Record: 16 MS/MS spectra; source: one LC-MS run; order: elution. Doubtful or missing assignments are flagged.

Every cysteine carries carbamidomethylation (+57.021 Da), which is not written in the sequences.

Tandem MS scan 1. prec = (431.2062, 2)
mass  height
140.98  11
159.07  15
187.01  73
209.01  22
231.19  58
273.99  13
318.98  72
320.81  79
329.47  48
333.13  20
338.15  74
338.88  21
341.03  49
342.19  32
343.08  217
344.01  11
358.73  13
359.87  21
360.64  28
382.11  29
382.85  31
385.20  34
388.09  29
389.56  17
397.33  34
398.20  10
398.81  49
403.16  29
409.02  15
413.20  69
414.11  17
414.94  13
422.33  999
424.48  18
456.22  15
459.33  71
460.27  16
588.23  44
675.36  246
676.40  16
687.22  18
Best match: unassigned
Neutral mass: 860.398 Da

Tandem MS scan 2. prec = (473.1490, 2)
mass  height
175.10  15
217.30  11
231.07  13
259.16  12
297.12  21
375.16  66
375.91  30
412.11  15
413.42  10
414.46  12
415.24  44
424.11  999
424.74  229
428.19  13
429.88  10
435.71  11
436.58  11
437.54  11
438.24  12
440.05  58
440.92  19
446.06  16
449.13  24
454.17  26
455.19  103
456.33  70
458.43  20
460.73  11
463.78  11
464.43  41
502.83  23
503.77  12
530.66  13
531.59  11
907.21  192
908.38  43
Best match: unassigned
Neutral mass: 944.283 Da

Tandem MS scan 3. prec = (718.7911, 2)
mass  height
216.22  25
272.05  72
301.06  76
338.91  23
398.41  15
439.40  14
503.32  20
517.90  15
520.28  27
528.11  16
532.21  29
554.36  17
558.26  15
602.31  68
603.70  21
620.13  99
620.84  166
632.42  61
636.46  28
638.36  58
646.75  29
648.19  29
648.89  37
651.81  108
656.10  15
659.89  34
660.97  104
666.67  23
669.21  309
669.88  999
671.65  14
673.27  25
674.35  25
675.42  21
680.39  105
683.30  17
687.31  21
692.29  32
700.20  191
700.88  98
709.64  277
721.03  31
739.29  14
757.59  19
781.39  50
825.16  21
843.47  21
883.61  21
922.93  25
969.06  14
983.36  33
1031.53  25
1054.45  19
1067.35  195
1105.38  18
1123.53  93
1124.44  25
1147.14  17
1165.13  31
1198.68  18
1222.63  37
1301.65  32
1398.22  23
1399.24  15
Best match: SKS(+79.97)ATTTPSGS(+79.97)PR, 85%
Bond coverage: 5 of 12
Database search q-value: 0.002
Species: Mus musculus
Neutral mass: 1435.568 Da
Peak assignments: 669.88 (precursor-98^2+), 709.64 (precursor-18^2+), 1067.35 (b11-98), 680.39 (y6), 1123.53 (y11-98), 272.05 (y2), 638.36 (b6-18), 781.39 (y7), 983.36 (y9), 1124.44 (y11-98 M+1), 216.22 (b2), 843.47 (b9-98), 683.30 (y7-98), 558.26 (b6-98), 739.29 (b7-18)

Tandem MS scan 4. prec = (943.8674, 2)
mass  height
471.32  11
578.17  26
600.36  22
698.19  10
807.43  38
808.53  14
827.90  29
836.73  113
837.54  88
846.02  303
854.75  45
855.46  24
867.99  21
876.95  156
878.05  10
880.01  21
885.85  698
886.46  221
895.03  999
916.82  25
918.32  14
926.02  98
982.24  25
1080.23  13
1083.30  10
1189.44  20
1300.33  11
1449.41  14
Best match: SRTGS(+79.97)ESS(+79.97)QTGASATSGR, 20%; else S(+79.97)RTGSESS(+79.97)QTGASATSGR, 15%; else SRTGS(+79.97)ES(+79.97)SQTGASATSGR, 15%; else S(+79.97)RTGSES(+79.97)SQTGASATSGR, 15%
The site of the modification is ambiguous.
Neutral mass: 1885.720 Da
Peak assignments (first sequence): 895.03 (precursor-98^2+), 807.43 (y9), 578.17 (y6), 982.24 (b9-98), 600.36 (b6-98), 1189.44 (y12), 1449.41 (b14-18), 808.53 (y9 M+1), 1080.23 (b9), 471.32 (b5-98), 1083.30 (b10-98), 698.19 (b6)

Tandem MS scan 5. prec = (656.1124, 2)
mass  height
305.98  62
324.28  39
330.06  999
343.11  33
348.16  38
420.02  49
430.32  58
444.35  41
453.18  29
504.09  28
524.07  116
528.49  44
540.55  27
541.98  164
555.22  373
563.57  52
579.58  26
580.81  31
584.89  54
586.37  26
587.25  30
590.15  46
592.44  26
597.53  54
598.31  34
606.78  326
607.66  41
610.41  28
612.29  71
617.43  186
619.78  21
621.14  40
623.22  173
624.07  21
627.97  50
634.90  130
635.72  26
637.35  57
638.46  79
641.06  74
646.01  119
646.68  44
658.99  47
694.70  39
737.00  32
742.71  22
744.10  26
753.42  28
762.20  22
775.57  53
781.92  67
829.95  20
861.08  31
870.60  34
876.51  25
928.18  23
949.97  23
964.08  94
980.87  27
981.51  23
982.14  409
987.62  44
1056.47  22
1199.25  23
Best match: unassigned
Neutral mass: 1310.210 Da

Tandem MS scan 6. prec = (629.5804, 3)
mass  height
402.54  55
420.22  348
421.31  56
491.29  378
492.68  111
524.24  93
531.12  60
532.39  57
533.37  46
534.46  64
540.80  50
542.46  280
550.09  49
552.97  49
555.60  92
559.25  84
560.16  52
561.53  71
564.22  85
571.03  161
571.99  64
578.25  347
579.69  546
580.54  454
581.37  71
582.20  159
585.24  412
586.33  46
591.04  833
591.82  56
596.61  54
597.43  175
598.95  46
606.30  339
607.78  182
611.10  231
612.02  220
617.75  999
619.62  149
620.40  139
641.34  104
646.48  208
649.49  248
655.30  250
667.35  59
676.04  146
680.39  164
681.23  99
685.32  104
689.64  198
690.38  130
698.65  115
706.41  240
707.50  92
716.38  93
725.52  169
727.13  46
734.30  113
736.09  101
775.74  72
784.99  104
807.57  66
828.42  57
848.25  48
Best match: SRTGSES(+79.97)S(+79.97)QTGASATSGR, 20%; else S(+79.97)RTGSES(+79.97)SQTGASATSGR, 15%; else SRTGS(+79.97)ES(+79.97)SQTGASATSGR, 10%; else S(+79.97)RTGSESS(+79.97)QTGASATSGR, 10%
The site of the modification is ambiguous.
Neutral mass: 1885.719 Da
Peak assignments (first sequence): 591.04 (b10^2+), 491.29 (y5), 420.22 (y4), 578.25 (y6), 606.30 (b12-98^2+), 542.46 (b10-98^2+), 655.30 (b12^2+), 706.41 (y8), 734.30 (b14^2+ or y14-18^2+), 685.32 (b14-98^2+), 784.99 (b15^2+), 707.50 (y8 M+1), 828.42 (b16^2+), 421.31 (y4 M+1), 540.80 (b9^2+)

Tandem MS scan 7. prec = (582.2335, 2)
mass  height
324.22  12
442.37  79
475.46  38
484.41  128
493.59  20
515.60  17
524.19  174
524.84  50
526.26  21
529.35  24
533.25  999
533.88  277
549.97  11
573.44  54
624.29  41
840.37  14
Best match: S(+79.97)RSGSS(+79.97)PGLR, 20%; else S(+79.97)RS(+79.97)GSSPGLR, 15%; else S(+79.97)RSGS(+79.97)SPGLR, 15%
The site of the modification is ambiguous.
Neutral mass: 1162.452 Da
Peak assignments (first sequence): 533.25 (precursor-98^2+), 442.37 (y4), 573.44 (precursor-18^2+), 624.29 (b6-98), 324.22 (b2)

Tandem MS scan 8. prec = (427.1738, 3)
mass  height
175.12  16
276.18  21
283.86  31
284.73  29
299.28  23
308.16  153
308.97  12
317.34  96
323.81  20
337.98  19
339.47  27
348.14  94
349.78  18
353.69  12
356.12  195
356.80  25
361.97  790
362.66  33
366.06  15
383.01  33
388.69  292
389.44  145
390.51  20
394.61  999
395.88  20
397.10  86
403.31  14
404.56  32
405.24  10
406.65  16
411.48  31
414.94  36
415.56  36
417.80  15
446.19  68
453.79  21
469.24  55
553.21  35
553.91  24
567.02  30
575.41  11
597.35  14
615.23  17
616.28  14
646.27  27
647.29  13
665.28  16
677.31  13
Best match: unidentified
Neutral mass: 1278.500 Da

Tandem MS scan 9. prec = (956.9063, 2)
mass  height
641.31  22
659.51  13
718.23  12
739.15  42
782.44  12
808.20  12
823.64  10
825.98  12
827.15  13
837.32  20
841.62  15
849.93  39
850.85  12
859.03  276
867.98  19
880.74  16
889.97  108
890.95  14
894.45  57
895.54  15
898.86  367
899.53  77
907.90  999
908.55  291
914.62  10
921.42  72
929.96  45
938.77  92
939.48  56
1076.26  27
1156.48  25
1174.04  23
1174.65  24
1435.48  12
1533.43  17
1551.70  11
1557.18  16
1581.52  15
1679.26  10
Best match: RAQS(+79.97)TDS(+79.97)LGTSSSLQSK, 35%; else RAQST(+79.97)DS(+79.97)LGTSSSLQSK, 10%; else RAQS(+79.97)TDSLGTSSS(+79.97)LQSK, 10%; else RAQS(+79.97)TDSLGTSS(+79.97)SLQSK, 10%
The site of the modification is ambiguous.
Neutral mass: 1911.798 Da
Peak assignments (first sequence): 907.90 (precursor-98^2+), 921.42 (b8-98), 894.45 (y9), 739.15 (b6), 1076.26 (b9), 1156.48 (y11-18), 1174.65 (y11), 641.31 (b6-98), 895.54 (y9 M+1), 1581.52 (b15-98), 808.20 (b7-98)

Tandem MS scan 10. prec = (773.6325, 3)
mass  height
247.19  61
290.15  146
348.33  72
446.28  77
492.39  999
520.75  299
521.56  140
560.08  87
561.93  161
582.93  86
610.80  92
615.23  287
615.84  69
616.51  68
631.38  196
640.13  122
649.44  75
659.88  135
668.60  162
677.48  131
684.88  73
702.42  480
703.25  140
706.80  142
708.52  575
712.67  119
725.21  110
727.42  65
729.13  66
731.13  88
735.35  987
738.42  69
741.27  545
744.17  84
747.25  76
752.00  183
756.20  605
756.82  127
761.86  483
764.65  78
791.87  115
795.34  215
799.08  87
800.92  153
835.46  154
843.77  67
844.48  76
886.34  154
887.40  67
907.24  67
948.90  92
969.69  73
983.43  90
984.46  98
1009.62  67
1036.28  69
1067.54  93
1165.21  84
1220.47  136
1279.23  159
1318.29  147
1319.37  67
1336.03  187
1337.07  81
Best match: TEARS(+79.97)S(+79.97)DEENGPPSSPDLDR, 40%; else T(+79.97)EARS(+79.97)SDEENGPPSSPDLDR, 35%; else T(+79.97)EARSS(+79.97)DEENGPPSSPDLDR, 25%
The site of the modification is ambiguous.
Species: Mus musculus
Neutral mass: 2317.876 Da
Peak assignments (first sequence): 492.39 (y9^2+), 708.52 (b12-18^2+ or b12-17^2+), 741.27 (precursor-98^3+), 702.42 (y6), 520.75 (y10^2+), 615.23 (y5), 631.38 (b10-18^2+), 668.60 (b11^2+ or b12-98^2+), 1279.23 (b10), 886.34 (y8), 1318.29 (b11-18), 290.15 (y2), 706.80 (y13^2+), 703.25 (y6 M+1), 659.88 (b11-18^2+), 756.82 (b13-18^2+), 640.13 (b10^2+), 983.43 (y9), 799.08 (y15-98^2+), 1165.21 (b9), 764.65 (y14^2+), 1036.28 (b8), 1009.62 (y17^2+), 887.40 (y8 M+1), 907.24 (b7), 1319.37 (b11-18 M+1), 843.77 (b15-18^2+)

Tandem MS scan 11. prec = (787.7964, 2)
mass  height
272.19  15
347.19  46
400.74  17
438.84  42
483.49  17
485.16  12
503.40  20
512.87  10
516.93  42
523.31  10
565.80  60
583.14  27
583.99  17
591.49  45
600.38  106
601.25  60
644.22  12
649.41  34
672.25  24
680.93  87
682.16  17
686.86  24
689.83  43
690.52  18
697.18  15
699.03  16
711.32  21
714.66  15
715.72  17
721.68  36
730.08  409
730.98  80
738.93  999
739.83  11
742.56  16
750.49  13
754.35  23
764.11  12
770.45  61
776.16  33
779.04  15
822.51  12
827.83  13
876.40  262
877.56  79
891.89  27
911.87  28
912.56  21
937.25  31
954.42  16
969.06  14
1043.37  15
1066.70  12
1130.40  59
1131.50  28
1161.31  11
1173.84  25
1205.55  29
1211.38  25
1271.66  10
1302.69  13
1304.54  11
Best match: NYS(+79.97)SS(+79.97)PPCHLPR, 95%
Bond coverage: 3 of 11
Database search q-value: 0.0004
Species: Mus musculus
Neutral mass: 1573.578 Da
Peak assignments: 738.93 (precursor-98^2+), 876.40 (y7), 600.38 (y10-98^2+), 680.93 (b5-18), 877.56 (y7 M+1), 565.80 (y9^2+), 1130.40 (y9), 347.19 (b3-98), 516.93 (y9-98^2+), 438.84 (y7^2+), 649.41 (y10^2+), 1205.55 (b10-98), 1131.50 (y9 M+1)

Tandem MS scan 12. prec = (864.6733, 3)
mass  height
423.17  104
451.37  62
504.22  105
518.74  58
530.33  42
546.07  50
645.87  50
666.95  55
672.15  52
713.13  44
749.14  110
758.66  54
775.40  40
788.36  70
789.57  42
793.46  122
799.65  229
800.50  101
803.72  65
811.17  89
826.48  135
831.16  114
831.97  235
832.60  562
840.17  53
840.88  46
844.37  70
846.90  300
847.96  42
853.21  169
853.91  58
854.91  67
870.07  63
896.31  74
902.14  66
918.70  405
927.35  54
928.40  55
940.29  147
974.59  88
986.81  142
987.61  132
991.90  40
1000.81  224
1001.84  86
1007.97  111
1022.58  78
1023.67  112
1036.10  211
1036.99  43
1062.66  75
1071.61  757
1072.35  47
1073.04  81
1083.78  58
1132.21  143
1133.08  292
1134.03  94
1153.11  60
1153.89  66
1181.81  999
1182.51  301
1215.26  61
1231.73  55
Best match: TEGYAAFQEDSSGDEAES(+79.97)PS(+79.97)KVK, 50%; else TEGYAAFQEDSS(+79.97)GDEAES(+79.97)PSKVK, 10%; else TEGYAAFQEDS(+79.97)S(+79.97)GDEAESPSKVK, 10%; else TEGYAAFQEDS(+79.97)SGDEAES(+79.97)PSKVK, 10%
The site of the modification is ambiguous.
Species: Mus musculus
Neutral mass: 2590.998 Da
Peak assignments (first sequence): 1181.81 (y21^2+), 1071.61 (y19^2+), 831.97 (precursor-98^3+), 1000.81 (y17^2+), 1036.10 (y18^2+), 831.16 (y22^3+), 504.22 (b5-18), 423.17 (a4), 1022.58 (y19-98^2+), 451.37 (b4), 1153.11 (y20^2+), 518.74 (y9-98^2+)

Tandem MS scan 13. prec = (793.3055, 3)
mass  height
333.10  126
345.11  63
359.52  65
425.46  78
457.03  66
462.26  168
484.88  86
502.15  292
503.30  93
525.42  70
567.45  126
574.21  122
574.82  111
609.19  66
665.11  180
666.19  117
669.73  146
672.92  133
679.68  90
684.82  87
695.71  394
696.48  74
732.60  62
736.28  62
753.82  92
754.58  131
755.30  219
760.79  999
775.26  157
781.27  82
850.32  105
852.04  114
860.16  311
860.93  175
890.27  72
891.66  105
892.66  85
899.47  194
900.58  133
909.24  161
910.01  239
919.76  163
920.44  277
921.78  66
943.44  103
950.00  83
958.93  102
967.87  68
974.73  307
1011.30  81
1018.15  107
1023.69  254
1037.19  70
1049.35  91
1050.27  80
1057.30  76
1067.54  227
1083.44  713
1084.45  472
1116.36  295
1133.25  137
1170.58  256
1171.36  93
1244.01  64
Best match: LMHDAS(+79.97)DS(+79.97)EVDQDDVVEWK, 99%
Bond coverage: 7 of 18
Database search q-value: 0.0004
Species: Mus musculus
Neutral mass: 2376.895 Da
Peak assignments: 760.79 (precursor-98^3+), 695.71 (b12-98^2+), 860.16 (b14^2+ or b15-98^2+), 974.73 (b17-98^2+), 1116.36 (b18^2+ or y9-17), 1023.69 (b17^2+), 910.01 (b16-98^2+), 1067.54 (y17^2+ or b18-98^2+), 462.26 (y3), 909.24 (b15^2+), 775.26 (y6), 1133.25 (y9 or y18^2+), 567.45 (y9^2+), 333.10 (y2), 1018.15 (y8 or y17-98^2+), 850.32 (b7), 958.93 (b16^2+), 950.00 (y16-98^2+ or b16-18^2+), 425.46 (b7^2+), 890.27 (y7)

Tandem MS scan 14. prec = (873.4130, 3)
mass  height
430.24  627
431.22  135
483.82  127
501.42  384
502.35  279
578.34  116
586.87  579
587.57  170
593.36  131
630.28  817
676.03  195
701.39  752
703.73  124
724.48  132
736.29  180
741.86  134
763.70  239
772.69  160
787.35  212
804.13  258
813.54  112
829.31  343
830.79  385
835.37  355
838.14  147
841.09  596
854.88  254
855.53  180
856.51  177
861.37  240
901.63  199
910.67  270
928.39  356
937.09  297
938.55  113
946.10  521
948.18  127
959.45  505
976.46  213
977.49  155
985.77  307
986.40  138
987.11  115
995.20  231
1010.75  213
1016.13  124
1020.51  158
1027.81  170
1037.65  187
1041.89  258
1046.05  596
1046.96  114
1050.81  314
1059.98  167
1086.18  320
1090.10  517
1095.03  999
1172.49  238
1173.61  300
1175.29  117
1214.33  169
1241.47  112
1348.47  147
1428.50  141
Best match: S(+79.97)NSAPLIHGLSDSSPVFQAEAPSAR, 65%; else SNS(+79.97)APLIHGLSDSSPVFQAEAPSAR, 35%
The site of the modification is ambiguous.
Species: Mus musculus
Neutral mass: 2617.217 Da
Peak assignments (first sequence): 1095.03 (b21^2+), 630.28 (y6), 701.39 (y7), 430.24 (y4), 841.09 (precursor-98^3+), 1046.05 (b21-98^2+), 586.87 (y11^2+), 946.10 (b19-98^2+), 1090.10 (y21^2+), 959.45 (b18^2+), 501.42 (y5), 928.39 (y18^2+), 829.31 (y8), 1086.18 (b21-18^2+), 1173.61 (b24-98^2+), 910.67 (b18-98^2+), 1172.49 (y11), 995.20 (b19^2+), 1010.75 (b20-98^2+), 976.46 (y9), 1059.98 (b20^2+), 772.69 (b15^2+ or b16-98^2+), 977.49 (y9 M+1), 431.22 (y4 M+1)

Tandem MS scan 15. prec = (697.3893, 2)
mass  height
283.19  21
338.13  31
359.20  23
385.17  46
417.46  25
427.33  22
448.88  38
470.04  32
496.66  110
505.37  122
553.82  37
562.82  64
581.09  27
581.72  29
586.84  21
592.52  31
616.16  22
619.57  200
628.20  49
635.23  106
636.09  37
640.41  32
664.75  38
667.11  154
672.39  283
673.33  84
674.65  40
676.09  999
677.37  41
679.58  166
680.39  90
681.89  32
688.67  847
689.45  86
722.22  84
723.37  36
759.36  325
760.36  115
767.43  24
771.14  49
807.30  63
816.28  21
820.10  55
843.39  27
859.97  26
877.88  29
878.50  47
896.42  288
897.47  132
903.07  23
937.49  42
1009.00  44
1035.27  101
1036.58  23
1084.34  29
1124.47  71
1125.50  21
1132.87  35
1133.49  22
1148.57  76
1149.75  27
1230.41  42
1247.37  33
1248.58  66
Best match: unassigned
Neutral mass: 1392.764 Da

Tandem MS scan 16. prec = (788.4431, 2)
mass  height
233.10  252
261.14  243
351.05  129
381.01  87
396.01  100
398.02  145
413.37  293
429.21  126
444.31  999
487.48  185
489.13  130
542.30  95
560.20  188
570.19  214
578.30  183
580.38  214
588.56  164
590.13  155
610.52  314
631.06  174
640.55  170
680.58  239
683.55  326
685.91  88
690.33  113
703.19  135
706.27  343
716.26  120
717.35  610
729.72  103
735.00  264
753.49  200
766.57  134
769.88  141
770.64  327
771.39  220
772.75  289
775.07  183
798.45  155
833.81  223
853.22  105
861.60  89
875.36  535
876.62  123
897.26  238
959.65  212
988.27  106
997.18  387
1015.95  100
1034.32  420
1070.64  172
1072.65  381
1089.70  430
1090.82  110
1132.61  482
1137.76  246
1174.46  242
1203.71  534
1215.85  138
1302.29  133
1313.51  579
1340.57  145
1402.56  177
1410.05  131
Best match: none found
Neutral mass: 1574.872 Da

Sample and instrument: Organism(s): Mus musculus. The sample: run type: fraction series; material: testis; extract: phosphopeptides, SCX-IMAC enrichment; fraction: 6. Enzyme used for proteolysis: trypsin. Acquisition: CID on LTQ Orbitrap. MS2 resolution: low (0.5 m/z tolerance).